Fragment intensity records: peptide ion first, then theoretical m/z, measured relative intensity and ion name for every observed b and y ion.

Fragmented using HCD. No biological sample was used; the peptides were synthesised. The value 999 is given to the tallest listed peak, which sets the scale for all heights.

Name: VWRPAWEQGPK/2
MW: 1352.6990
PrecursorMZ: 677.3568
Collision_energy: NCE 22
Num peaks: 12
147.113 197 y1
244.166 410 y2
301.187 395 y3
429.246 672 y4
442.256 930 b3
555.778 130 b9++
604.304 134 b10++
796.425 199 b6
912.457 999 y8
925.468 873 b7
1053.526 284 b8
1110.548 376 b9

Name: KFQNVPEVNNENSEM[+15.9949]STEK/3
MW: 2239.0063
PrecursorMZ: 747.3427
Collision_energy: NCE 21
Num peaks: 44
147.113 56 y1
276.155 45 y2
309.174 7 b5++
357.700 14 b6++
377.203 48 y3
404.229 48 b3
414.176 13 y7++
422.222 44 b7++
464.235 116 y4
471.198 63 y8++
471.756 57 b8++
518.272 39 b4
528.777 54 b9++
535.719 39 y9++
585.799 141 b10++
592.740 139 y10++
611.271 103 y5
617.341 999 b5
649.762 190 y11++
650.320 326 b11++
699.296 89 y12++
707.341 60 b12++
714.393 18 b6
740.313 131 y6
750.857 68 b13++
763.817 8 y13++
812.344 677 y14++
815.379 18 b14++
827.345 231 y7
843.436 282 b7
861.878 30 y15++
888.896 30 b15++
918.899 12 y16++
932.413 9 b16++
941.388 435 y8
942.504 152 b8
982.929 16 y17++
982.936 16 b17++
1047.458 10 b18++
1056.547 98 b9
1070.431 123 y9
1170.590 27 b10
1184.474 81 y10
1298.516 66 y11

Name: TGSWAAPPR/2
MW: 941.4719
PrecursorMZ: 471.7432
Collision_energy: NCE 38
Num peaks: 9
159.076 399 b2
175.119 792 y1
272.172 280 y2
369.224 490 y3
440.262 630 y4
511.299 999 y5
697.378 230 y6
784.410 118 y7
841.432 91 y8

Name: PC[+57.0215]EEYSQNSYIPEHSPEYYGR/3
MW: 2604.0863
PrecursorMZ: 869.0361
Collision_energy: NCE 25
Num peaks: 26
175.119 50 y1
258.091 289 b2
387.133 180 b3
504.730 146 y8++
516.176 209 b4
617.778 999 y10++
674.320 151 y11++
679.239 127 b5
755.852 65 y12++
766.271 89 b6
784.362 283 y6
799.368 78 y13++
856.389 89 y14++
867.857 74 b14++
871.394 218 y7
911.373 93 b15++
920.418 64 y15++
963.935 251 y16++
1045.466 94 y17++
1095.405 85 b9
1109.987 105 y18++
1174.509 308 y19++
1234.549 759 y10
1254.524 118 y20++
1258.468 96 b10
1371.552 171 b11

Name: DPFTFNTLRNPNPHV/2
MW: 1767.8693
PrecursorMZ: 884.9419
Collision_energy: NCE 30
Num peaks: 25
213.087 146 b2
255.145 273 y2
352.198 989 y3
360.155 146 b3
461.203 150 b4
563.294 160 y5
581.310 39 y10++
603.799 42 b10++
677.337 109 y6
705.368 102 y12++
709.347 145 b12++
722.314 49 b6
757.873 65 b13++
778.902 93 y13++
826.402 189 b14++
827.428 999 y14++
833.438 175 y7
946.522 105 y8
1047.569 107 y9
1092.547 117 b9
1161.612 225 y10
1206.590 172 b10
1308.681 153 y11
1409.728 152 y12
1417.686 427 b12

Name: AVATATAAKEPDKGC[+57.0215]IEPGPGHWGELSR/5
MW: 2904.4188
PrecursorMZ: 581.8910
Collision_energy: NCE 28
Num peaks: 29
171.113 928 b2
175.119 79 y1
242.150 125 b3
262.151 28 y2
374.193 33 y6++
375.235 53 y3
398.200 224 y11+++
442.722 115 y7++
471.233 30 y8++
504.278 38 y4
519.759 110 y9++
548.270 79 y10++
561.299 362 y5
593.958 65 y16+++
596.797 999 y11++
657.357 75 b8
661.318 108 y12++
664.651 288 y18+++
707.665 70 y19+++
717.860 65 y13++
747.378 296 y6
750.364 106 y20+++
774.043 260 y21+++
797.722 254 y22+++
826.386 134 y15++
831.404 246 y23+++
855.083 301 y24+++
945.468 76 y27+++
1192.586 63 y11

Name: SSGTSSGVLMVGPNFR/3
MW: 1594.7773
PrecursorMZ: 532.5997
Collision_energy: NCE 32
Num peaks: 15
175.071 25 b2
175.119 206 y1
267.145 118 y4++
295.656 68 y5++
322.187 23 y2
345.190 37 y6++
436.230 65 y3
533.283 442 y4
590.305 999 y5
663.294 33 b8
689.373 531 y6
776.378 45 b9
820.413 179 y7
907.419 36 b10
933.497 44 y8